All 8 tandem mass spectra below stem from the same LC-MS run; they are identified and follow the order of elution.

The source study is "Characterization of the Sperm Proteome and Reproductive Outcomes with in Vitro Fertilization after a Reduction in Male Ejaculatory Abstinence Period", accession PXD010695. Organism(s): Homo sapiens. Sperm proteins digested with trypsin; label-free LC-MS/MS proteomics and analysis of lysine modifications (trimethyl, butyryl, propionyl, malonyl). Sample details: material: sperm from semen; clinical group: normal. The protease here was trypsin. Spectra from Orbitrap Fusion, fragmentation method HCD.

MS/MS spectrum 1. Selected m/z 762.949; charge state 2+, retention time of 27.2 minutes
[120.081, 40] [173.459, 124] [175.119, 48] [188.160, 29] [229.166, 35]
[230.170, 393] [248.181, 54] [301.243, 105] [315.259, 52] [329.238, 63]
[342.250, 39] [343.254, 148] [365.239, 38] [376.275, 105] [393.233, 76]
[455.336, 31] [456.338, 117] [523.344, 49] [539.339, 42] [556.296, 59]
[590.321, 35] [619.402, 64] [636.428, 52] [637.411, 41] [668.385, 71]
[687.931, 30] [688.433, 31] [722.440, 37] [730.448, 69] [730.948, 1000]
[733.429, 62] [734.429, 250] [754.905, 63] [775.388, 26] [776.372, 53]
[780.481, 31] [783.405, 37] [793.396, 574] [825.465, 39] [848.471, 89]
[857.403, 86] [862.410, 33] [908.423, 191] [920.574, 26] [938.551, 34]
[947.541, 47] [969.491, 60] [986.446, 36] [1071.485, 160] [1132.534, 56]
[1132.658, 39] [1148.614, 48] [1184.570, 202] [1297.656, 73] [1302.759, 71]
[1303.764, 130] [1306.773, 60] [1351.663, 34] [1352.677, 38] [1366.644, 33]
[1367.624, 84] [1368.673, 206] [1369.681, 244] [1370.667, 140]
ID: [+229.1629]-VM[+15.9949]ENGLLFK[+229.1629] (prob. 0.90)
Elemental formula: C64[13C]8H119N13[15N]2O18S; Intensity explained: 32%; Bonds covered: 5 of 8; Protein match: Glycerol-3-phosphate dehydrogenase 1-like protein (GPD1L, Q8N335); Position in protein: 172-180; Taxon: Homo sapiens; Residues whose order the peaks leave open: M2-E3, N4-L6
Explained peaks:
[120.081, 40][Imm-F] [173.459, 124][n/a] [175.119, 48][n/a] [188.160, 29][n/a] [229.166, 35][n/a]
[230.170, 393][tag ion] [248.181, 54][n/a] [301.243, 105][a1] [315.259, 52][n/a] [329.238, 63][b1]
[342.250, 39][n/a] [343.254, 148][n/a] [365.239, 38][n/a] [376.275, 105][y1] [393.233, 76][n/a]
[455.336, 31][n/a] [456.338, 117][n/a] [523.344, 49][y2] [539.339, 42][n/a] [556.296, 59][n/a]
[590.321, 35][y8-NH3^2+] [619.402, 64][y3-NH3] [636.428, 52][y3] [637.411, 41][n/a] [668.385, 71][n/a]
[687.931, 30][n/a] [688.433, 31][n/a] [722.440, 37][n/a] [730.448, 69][n/a] [730.948, 1000][prec-CH4SO^2+]
[733.429, 62][n/a] [734.429, 250][n/a] [754.905, 63][n/a] [775.388, 26][n/a] [776.372, 53][n/a]
[780.481, 31][n/a] [783.405, 37][n/a] [793.396, 574][n/a] [825.465, 39][b6-CH4SO] [848.471, 89][n/a]
[857.403, 86][n/a] [862.410, 33][n/a] [908.423, 191][n/a] [920.574, 26][y6] [938.551, 34][b7-CH4SO]
[947.541, 47][n/a] [969.491, 60][n/a] [986.446, 36][n/a] [1071.485, 160][n/a] [1132.534, 56][n/a]
[1132.658, 39][y8-CH4SO] [1148.614, 48][n/a] [1184.570, 202][n/a] [1297.656, 73][n/a] [1302.759, 71][n/a]
[1303.764, 130][n/a] [1306.773, 60][n/a] [1351.663, 34][n/a] [1352.677, 38][n/a] [1366.644, 33][n/a]
[1367.624, 84][n/a] [1368.673, 206][n/a] [1369.681, 244][n/a] [1370.667, 140][n/a]

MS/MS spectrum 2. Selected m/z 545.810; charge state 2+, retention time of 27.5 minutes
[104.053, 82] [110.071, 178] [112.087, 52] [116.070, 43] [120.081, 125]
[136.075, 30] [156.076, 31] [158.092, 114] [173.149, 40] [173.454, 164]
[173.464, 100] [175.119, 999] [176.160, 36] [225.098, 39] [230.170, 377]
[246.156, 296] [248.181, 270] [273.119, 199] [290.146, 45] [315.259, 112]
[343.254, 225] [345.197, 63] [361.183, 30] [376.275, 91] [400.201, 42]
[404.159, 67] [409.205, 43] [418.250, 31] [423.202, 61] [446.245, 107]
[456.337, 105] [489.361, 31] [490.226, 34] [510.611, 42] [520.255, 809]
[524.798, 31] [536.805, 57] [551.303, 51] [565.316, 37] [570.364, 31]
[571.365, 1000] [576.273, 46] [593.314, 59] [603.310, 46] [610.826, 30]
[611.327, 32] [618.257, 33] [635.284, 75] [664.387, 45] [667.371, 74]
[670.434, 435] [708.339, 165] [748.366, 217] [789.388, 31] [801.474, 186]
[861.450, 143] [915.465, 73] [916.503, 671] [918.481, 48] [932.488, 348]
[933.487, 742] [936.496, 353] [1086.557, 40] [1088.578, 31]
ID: [+229.1629]-LLDVMDR (prob. 0.99)
Elemental formula: C44[13C]4H84N11[15N]O14S; Intensity explained: 57%; Bonds covered: 6 of 6; Protein match: Interferon regulatory factor 6 (IRF6, O14896); Position in protein: 294-300; Taxon: Homo sapiens; Residues whose order the peaks leave open: none
Explained peaks:
[104.053, 82][Imm-M] [110.071, 178][n/a] [112.087, 52][Imm-R-NH3] [116.070, 43][n/a] [120.081, 125][n/a]
[136.075, 30][n/a] [156.076, 31][n/a] [158.092, 114][y1-NH3] [173.149, 40][n/a] [173.454, 164][n/a]
[173.464, 100][n/a] [175.119, 999][y1] [176.160, 36][n/a] [225.098, 39][n/a] [230.170, 377][tag ion]
[246.156, 296][n/a] [248.181, 270][n/a] [273.119, 199][y2-NH3] [290.146, 45][y2] [315.259, 112][a1]
[343.254, 225][b1] [345.197, 63][n/a] [361.183, 30][n/a] [376.275, 91][n/a] [400.201, 42][n/a]
[404.159, 67][y3-NH3] [409.205, 43][n/a] [418.250, 31][n/a] [423.202, 61][n/a] [446.245, 107][n/a]
[456.337, 105][b2] [489.361, 31][n/a] [490.226, 34][n/a] [510.611, 42][n/a] [520.255, 809][y4]
[524.798, 31][n/a] [536.805, 57][prec-H2O^2+] [551.303, 51][n/a] [565.316, 37][n/a] [570.364, 31][n/a]
[571.365, 1000][b3] [576.273, 46][n/a] [593.314, 59][n/a] [603.310, 46][n/a] [610.826, 30][n/a]
[611.327, 32][n/a] [618.257, 33][y5-NH3] [635.284, 75][y5] [664.387, 45][n/a] [667.371, 74][n/a]
[670.434, 435][b4] [708.339, 165][n/a] [748.366, 217][y6] [789.388, 31][n/a] [801.474, 186][b5]
[861.450, 143][n/a] [915.465, 73][n/a] [916.503, 671][b6] [918.481, 48][n/a] [932.488, 348][n/a]
[933.487, 742][n/a] [936.496, 353][n/a] [1086.557, 40][n/a] [1088.578, 31][n/a]

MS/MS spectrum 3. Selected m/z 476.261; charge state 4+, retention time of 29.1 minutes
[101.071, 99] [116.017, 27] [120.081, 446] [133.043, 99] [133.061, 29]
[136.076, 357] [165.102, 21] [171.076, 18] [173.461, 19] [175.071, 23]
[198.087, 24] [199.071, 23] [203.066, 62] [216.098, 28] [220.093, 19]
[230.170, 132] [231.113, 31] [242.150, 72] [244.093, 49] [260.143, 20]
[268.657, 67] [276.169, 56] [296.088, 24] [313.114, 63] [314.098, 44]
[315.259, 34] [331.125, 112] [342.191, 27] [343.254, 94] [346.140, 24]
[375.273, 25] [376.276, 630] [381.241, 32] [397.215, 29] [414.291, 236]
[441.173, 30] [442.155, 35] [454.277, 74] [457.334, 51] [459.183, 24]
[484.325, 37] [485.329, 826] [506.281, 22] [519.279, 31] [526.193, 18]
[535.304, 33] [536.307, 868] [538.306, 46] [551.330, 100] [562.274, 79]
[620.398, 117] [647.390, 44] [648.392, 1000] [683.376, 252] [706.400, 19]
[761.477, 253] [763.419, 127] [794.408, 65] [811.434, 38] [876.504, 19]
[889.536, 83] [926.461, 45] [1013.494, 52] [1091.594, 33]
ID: [+229.1629]-IAAYLQSDQFC[+57.0215]K[+229.1629] (prob. 0.99)
Elemental formula: C80[13C]8H138N18[15N]2O24S; Intensity explained: 86%; Bonds covered: 11 of 11; Protein match: Glutathione S-transferase Mu 3 (GSTM3, P21266); Position in protein: 198-209; Taxon: Homo sapiens; Residues whose order the peaks leave open: none
Explained peaks:
[101.071, 99][Imm-Q] [116.017, 27][n/a] [120.081, 446][Imm-F] [133.043, 99][Imm-C(cam)] [133.061, 29][n/a]
[136.076, 357][Imm-Y] [165.102, 21][n/a] [171.076, 18][n/a] [173.461, 19][n/a] [175.071, 23][int. SD-CO]
[198.087, 24][int. QS-H2O] [199.071, 23][n/a] [203.066, 62][int. SD] [216.098, 28][int. QS] [220.093, 19][n/a]
[230.170, 132][tag ion] [231.113, 31][n/a] [242.150, 72][int. LQ] [244.093, 49][int. DQ] [260.143, 20][y2-NH3^2+]
[268.657, 67][y2^2+] [276.169, 56][n/a] [296.088, 24][n/a] [313.114, 63][int. QSD-H2O] [314.098, 44][n/a]
[315.259, 34][a1] [331.125, 112][int. QSD] [342.191, 27][y3^2+] [343.254, 94][b1] [346.140, 24][n/a]
[375.273, 25][n/a] [376.276, 630][y1] [381.241, 32][n/a] [397.215, 29][n/a] [414.291, 236][b2]
[441.173, 30][n/a] [442.155, 35][n/a] [454.277, 74][n/a] [457.334, 51][a3] [459.183, 24][int. QSDQ]
[484.325, 37][n/a] [485.329, 826][b3] [506.281, 22][n/a] [519.279, 31][y2-NH3] [526.193, 18][n/a]
[535.304, 33][n/a] [536.307, 868][y2] [538.306, 46][n/a] [551.330, 100][n/a] [562.274, 79][y7-H2O^2+]
[620.398, 117][a4] [647.390, 44][n/a] [648.392, 1000][b4] [683.376, 252][y3] [706.400, 19][n/a]
[761.477, 253][b5] [763.419, 127][n/a] [794.408, 65][y4-NH3] [811.434, 38][y4] [876.504, 19][n/a]
[889.536, 83][b6] [926.461, 45][y5] [1013.494, 52][y6] [1091.594, 33][b8]

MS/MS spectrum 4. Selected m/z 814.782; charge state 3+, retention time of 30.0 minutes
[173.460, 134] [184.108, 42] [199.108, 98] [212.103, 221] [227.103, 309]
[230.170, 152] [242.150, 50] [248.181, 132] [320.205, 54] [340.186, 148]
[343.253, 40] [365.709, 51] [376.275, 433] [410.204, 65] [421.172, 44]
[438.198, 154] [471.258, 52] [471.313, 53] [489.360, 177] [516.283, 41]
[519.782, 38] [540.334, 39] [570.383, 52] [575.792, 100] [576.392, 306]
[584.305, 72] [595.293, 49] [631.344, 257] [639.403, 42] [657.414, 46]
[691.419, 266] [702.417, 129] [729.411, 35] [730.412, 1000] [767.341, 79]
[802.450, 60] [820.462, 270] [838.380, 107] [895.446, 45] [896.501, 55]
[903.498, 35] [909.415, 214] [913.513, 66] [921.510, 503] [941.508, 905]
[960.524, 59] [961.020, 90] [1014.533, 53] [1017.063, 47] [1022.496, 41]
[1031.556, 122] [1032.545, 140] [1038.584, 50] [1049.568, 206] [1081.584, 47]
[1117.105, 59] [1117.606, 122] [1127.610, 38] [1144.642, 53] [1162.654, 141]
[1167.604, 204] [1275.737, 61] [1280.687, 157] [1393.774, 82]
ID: [+229.1629]-LQC[+57.0215]VPNPELLQTEDSLK[+229.1629] (prob. 0.99)
Elemental formula: C101[13C]8H182N24[15N]2O34S; Intensity explained: 77%; Bonds covered: 14 of 16; Protein match: Protein VAC14 homolog (VAC14, Q08AM6); Position in protein: 717-733; Taxon: Homo sapiens; Residues whose order the peaks leave open: P5-N6, P7-E8
Explained peaks:
[173.460, 134][n/a] [184.108, 42][int. PN-CO] [199.108, 98][int. PE-CO] [212.103, 221][int. PN] [227.103, 309][int. PE]
[230.170, 152][tag ion] [242.150, 50][int. LQ] [248.181, 132][n/a] [320.205, 54][n/a] [340.186, 148][int. PEL]
[343.253, 40][b1] [365.709, 51][n/a] [376.275, 433][y1] [410.204, 65][n/a] [421.172, 44][n/a]
[438.198, 154][int. PNPE] [471.258, 52][n/a] [471.313, 53][b2] [489.360, 177][y2] [516.283, 41][y7-H2O^2+]
[519.782, 38][n/a] [540.334, 39][n/a] [570.383, 52][n/a] [575.792, 100][n/a] [576.392, 306][y3]
[584.305, 72][n/a] [595.293, 49][n/a] [631.344, 257][b3] [639.403, 42][n/a] [657.414, 46][n/a]
[691.419, 266][y4] [702.417, 129][a4] [729.411, 35][n/a] [730.412, 1000][b4] [767.341, 79][n/a]
[802.450, 60][y5-H2O] [820.462, 270][y5] [838.380, 107][n/a] [895.446, 45][n/a] [896.501, 55][n/a]
[903.498, 35][y6-H2O] [909.415, 214][n/a] [913.513, 66][a6] [921.510, 503][y6] [941.508, 905][b6]
[960.524, 59][n/a] [961.020, 90][n/a] [1014.533, 53][n/a] [1017.063, 47][n/a] [1022.496, 41][n/a]
[1031.556, 122][y7-H2O] [1032.545, 140][y7-NH3] [1038.584, 50][n/a] [1049.568, 206][y7] [1081.584, 47][n/a]
[1117.105, 59][n/a] [1117.606, 122][n/a] [1127.610, 38][n/a] [1144.642, 53][y8-H2O] [1162.654, 141][y8]
[1167.604, 204][b8] [1275.737, 61][y9] [1280.687, 157][b9] [1393.774, 82][b10]

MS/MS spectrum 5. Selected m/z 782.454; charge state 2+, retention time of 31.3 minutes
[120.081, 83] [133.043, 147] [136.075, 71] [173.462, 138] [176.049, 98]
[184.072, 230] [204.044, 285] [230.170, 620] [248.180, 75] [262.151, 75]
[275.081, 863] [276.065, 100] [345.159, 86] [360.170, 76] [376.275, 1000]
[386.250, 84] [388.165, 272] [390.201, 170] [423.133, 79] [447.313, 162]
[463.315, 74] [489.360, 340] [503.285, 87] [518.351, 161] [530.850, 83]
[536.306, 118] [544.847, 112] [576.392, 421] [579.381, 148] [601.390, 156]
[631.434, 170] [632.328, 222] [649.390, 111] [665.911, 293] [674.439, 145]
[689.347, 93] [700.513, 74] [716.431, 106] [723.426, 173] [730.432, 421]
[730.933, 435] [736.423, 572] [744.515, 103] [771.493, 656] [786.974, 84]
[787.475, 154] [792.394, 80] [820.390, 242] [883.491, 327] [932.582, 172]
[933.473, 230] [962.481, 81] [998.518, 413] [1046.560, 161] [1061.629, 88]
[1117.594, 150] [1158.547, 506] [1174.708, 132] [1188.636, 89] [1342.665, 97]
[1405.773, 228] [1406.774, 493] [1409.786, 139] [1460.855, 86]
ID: [+229.1629]-C[+57.0215]LEGMILAAK[+229.1629] (prob. 0.99)
Elemental formula: C63[13C]8H124N14[15N]2O18S2; Intensity explained: 31%; Bonds covered: 9 of 9; Protein match: Formin-binding protein 1-like (FNBP1L, Q5T0N5); Position in protein: 247-256; Taxon: Homo sapiens; Residues whose order the peaks leave open: none
Explained peaks:
[120.081, 83][n/a] [133.043, 147][Imm-C(cam)] [136.075, 71][n/a] [173.462, 138][n/a] [176.049, 98][n/a]
[184.072, 230][n/a] [204.044, 285][n/a] [230.170, 620][tag ion] [248.180, 75][n/a] [262.151, 75][n/a]
[275.081, 863][n/a] [276.065, 100][n/a] [345.159, 86][n/a] [360.170, 76][n/a] [376.275, 1000][y1]
[386.250, 84][n/a] [388.165, 272][n/a] [390.201, 170][b1] [423.133, 79][n/a] [447.313, 162][y2]
[463.315, 74][n/a] [489.360, 340][n/a] [503.285, 87][b2] [518.351, 161][y3] [530.850, 83][n/a]
[536.306, 118][n/a] [544.847, 112][n/a] [576.392, 421][n/a] [579.381, 148][n/a] [601.390, 156][n/a]
[631.434, 170][y4] [632.328, 222][b3] [649.390, 111][n/a] [665.911, 293][n/a] [674.439, 145][n/a]
[689.347, 93][b4] [700.513, 74][n/a] [716.431, 106][n/a] [723.426, 173][n/a] [730.432, 421][n/a]
[730.933, 435][n/a] [736.423, 572][n/a] [744.515, 103][y5] [771.493, 656][n/a] [786.974, 84][n/a]
[787.475, 154][n/a] [792.394, 80][a5] [820.390, 242][b5] [883.491, 327][n/a] [932.582, 172][y7]
[933.473, 230][b6] [962.481, 81][n/a] [998.518, 413][n/a] [1046.560, 161][b7] [1061.629, 88][y8]
[1117.594, 150][b8] [1158.547, 506][n/a] [1174.708, 132][y9] [1188.636, 89][b9] [1342.665, 97][n/a]
[1405.773, 228][n/a] [1406.774, 493][n/a] [1409.786, 139][n/a] [1460.855, 86][n/a]

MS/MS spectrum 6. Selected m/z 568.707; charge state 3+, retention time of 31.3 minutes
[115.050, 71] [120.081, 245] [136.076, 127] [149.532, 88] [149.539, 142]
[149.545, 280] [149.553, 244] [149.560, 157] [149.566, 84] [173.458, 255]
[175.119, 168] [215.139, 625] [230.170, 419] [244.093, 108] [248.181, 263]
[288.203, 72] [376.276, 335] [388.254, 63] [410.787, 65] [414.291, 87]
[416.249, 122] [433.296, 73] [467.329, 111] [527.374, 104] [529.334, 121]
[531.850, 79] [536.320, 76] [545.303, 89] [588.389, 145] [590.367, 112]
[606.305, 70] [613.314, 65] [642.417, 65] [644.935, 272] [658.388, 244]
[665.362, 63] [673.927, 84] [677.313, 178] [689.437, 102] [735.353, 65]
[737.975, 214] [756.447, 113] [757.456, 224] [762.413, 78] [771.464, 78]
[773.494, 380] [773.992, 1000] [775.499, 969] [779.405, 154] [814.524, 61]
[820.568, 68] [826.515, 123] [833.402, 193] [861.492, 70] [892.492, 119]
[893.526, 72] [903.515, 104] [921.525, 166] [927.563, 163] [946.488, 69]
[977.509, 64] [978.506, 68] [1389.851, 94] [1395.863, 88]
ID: [+229.1629]-WLLELSK[+229.1629]K[+229.1629] (prob. 0.90)
Elemental formula: C73[13C]12H141N14[15N]3O18; Intensity explained: 18%; Bonds covered: 6 of 7; Protein match: Glycogen debranching enzyme (AGL, P35573); Position in protein: 1296-1303; Taxon: Homo sapiens; Residues whose order the peaks leave open: S6-K7
Explained peaks:
[115.050, 71][n/a] [120.081, 245][n/a] [136.076, 127][n/a] [149.532, 88][n/a] [149.539, 142][n/a]
[149.545, 280][n/a] [149.553, 244][n/a] [149.560, 157][n/a] [149.566, 84][n/a] [173.458, 255][n/a]
[175.119, 168][n/a] [215.139, 625][n/a] [230.170, 419][tag ion] [244.093, 108][n/a] [248.181, 263][n/a]
[288.203, 72][n/a] [376.276, 335][y1] [388.254, 63][a1] [410.787, 65][y3^2+] [414.291, 87][n/a]
[416.249, 122][b1] [433.296, 73][n/a] [467.329, 111][y4^2+] [527.374, 104][n/a] [529.334, 121][b2]
[531.850, 79][y5^2+] [536.320, 76][n/a] [545.303, 89][n/a] [588.389, 145][y6^2+] [590.367, 112][n/a]
[606.305, 70][n/a] [613.314, 65][n/a] [642.417, 65][b3] [644.935, 272][y7^2+] [658.388, 244][n/a]
[665.362, 63][n/a] [673.927, 84][n/a] [677.313, 178][n/a] [689.437, 102][n/a] [735.353, 65][n/a]
[737.975, 214][n/a] [756.447, 113][n/a] [757.456, 224][n/a] [762.413, 78][n/a] [771.464, 78][b4]
[773.494, 380][n/a] [773.992, 1000][n/a] [775.499, 969][n/a] [779.405, 154][n/a] [814.524, 61][n/a]
[820.568, 68][y3] [826.515, 123][n/a] [833.402, 193][n/a] [861.492, 70][n/a] [892.492, 119][n/a]
[893.526, 72][n/a] [903.515, 104][n/a] [921.525, 166][n/a] [927.563, 163][n/a] [946.488, 69][n/a]
[977.509, 64][n/a] [978.506, 68][n/a] [1389.851, 94][n/a] [1395.863, 88][n/a]

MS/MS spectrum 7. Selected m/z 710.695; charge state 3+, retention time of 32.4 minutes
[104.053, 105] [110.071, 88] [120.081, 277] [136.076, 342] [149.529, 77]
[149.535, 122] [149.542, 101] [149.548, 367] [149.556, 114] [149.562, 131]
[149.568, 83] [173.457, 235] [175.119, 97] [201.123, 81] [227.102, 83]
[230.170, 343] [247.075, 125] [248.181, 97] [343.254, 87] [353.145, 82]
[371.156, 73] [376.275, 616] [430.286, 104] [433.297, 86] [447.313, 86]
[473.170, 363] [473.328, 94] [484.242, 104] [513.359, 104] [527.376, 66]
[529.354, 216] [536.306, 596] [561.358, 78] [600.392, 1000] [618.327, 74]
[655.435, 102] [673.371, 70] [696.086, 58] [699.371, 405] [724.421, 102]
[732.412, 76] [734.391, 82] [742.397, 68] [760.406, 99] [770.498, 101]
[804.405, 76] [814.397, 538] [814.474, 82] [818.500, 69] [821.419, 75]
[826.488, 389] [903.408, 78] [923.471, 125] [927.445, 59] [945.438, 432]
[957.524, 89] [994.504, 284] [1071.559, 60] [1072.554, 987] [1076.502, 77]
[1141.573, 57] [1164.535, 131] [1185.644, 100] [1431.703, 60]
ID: [+229.1629]-LSVAPEMDIMDYC[+57.0215]K[+229.1629] (prob. 0.99)
Elemental formula: C87[13C]8H154N18[15N]2O28S3; Intensity explained: 60%; Bonds covered: 12 of 13; Protein match: Ubiquitin thioesterase otulin (OTULIN, Q96BN8); Position in protein: 80-93; Taxon: Homo sapiens; Residues whose order the peaks leave open: P5-E6
Explained peaks:
[104.053, 105][Imm-M] [110.071, 88][n/a] [120.081, 277][n/a] [136.076, 342][Imm-Y] [149.529, 77][n/a]
[149.535, 122][n/a] [149.542, 101][n/a] [149.548, 367][n/a] [149.556, 114][n/a] [149.562, 131][n/a]
[149.568, 83][n/a] [173.457, 235][n/a] [175.119, 97][n/a] [201.123, 81][n/a] [227.102, 83][int. PE]
[230.170, 343][tag ion] [247.075, 125][int. MD] [248.181, 97][n/a] [343.254, 87][b1] [353.145, 82][n/a]
[371.156, 73][n/a] [376.275, 616][y1] [430.286, 104][b2] [433.297, 86][n/a] [447.313, 86][n/a]
[473.170, 363][int. PEMD] [473.328, 94][n/a] [484.242, 104][n/a] [513.359, 104][n/a] [527.376, 66][n/a]
[529.354, 216][b3] [536.306, 596][y2] [561.358, 78][n/a] [600.392, 1000][b4] [618.327, 74][n/a]
[655.435, 102][n/a] [673.371, 70][n/a] [696.086, 58][n/a] [699.371, 405][y3] [724.421, 102][n/a]
[732.412, 76][n/a] [734.391, 82][n/a] [742.397, 68][n/a] [760.406, 99][n/a] [770.498, 101][n/a]
[804.405, 76][n/a] [814.397, 538][y4] [814.474, 82][n/a] [818.500, 69][n/a] [821.419, 75][n/a]
[826.488, 389][b6] [903.408, 78][n/a] [923.471, 125][n/a] [927.445, 59][n/a] [945.438, 432][y5]
[957.524, 89][b7] [994.504, 284][n/a] [1071.559, 60][n/a] [1072.554, 987][b8] [1076.502, 77][n/a]
[1141.573, 57][n/a] [1164.535, 131][n/a] [1185.644, 100][b9] [1431.703, 60][b11]

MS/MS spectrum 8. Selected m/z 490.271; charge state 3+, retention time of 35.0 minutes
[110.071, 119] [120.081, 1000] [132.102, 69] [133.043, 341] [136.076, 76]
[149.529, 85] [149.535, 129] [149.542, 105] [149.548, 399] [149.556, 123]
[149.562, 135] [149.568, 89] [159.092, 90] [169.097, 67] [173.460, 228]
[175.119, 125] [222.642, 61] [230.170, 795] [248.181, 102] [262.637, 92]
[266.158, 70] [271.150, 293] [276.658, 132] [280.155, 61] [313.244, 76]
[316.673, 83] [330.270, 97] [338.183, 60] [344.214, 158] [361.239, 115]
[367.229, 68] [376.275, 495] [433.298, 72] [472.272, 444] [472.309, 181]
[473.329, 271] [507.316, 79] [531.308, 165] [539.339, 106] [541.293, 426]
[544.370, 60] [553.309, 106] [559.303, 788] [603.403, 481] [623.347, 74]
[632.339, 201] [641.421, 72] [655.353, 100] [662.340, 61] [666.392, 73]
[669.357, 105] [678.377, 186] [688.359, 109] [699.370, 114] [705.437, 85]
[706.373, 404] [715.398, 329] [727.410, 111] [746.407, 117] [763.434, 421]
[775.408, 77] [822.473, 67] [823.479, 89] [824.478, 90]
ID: [+229.1629]-NQSFC[+57.0215]NK[+229.1629]I (prob. 0.99)
Elemental formula: C58[13C]8H107N15[15N]2O18S; Intensity explained: 52%; Bonds covered: 6 of 7; Protein match: Acrosomal protein SP-10 (ACRV1, P26436); Position in protein: 258-265; Taxon: Homo sapiens; Residues whose order the peaks leave open: N6-K7
Explained peaks:
[110.071, 119][n/a] [120.081, 1000][Imm-F] [132.102, 69][y1] [133.043, 341][Imm-C(cam)] [136.076, 76][n/a]
[149.529, 85][n/a] [149.535, 129][n/a] [149.542, 105][n/a] [149.548, 399][n/a] [149.556, 123][n/a]
[149.562, 135][n/a] [149.568, 89][n/a] [159.092, 90][n/a] [169.097, 67][n/a] [173.460, 228][n/a]
[175.119, 125][n/a] [222.642, 61][n/a] [230.170, 795][tag ion] [248.181, 102][n/a] [262.637, 92][n/a]
[266.158, 70][n/a] [271.150, 293][n/a] [276.658, 132][n/a] [280.155, 61][n/a] [313.244, 76][n/a]
[316.673, 83][n/a] [330.270, 97][n/a] [338.183, 60][n/a] [344.214, 158][b1] [361.239, 115][n/a]
[367.229, 68][n/a] [376.275, 495][n/a] [433.298, 72][n/a] [472.272, 444][b2] [472.309, 181][n/a]
[473.329, 271][n/a] [507.316, 79][n/a] [531.308, 165][a3] [539.339, 106][n/a] [541.293, 426][b3-H2O]
[544.370, 60][n/a] [553.309, 106][n/a] [559.303, 788][b3] [603.403, 481][y3] [623.347, 74][n/a]
[632.339, 201][int. C[+57.0215]NK[+229.1629]] [641.421, 72][n/a] [655.353, 100][n/a] [662.340, 61][n/a] [666.392, 73][n/a]
[669.357, 105][b7^2+] [678.377, 186][a4] [688.359, 109][b4-H2O] [699.370, 114][n/a] [705.437, 85][n/a]
[706.373, 404][b4] [715.398, 329][n/a] [727.410, 111][n/a] [746.407, 117][y4-NH3] [763.434, 421][y4]
[775.408, 77][n/a] [822.473, 67][n/a] [823.479, 89][n/a] [824.478, 90][n/a]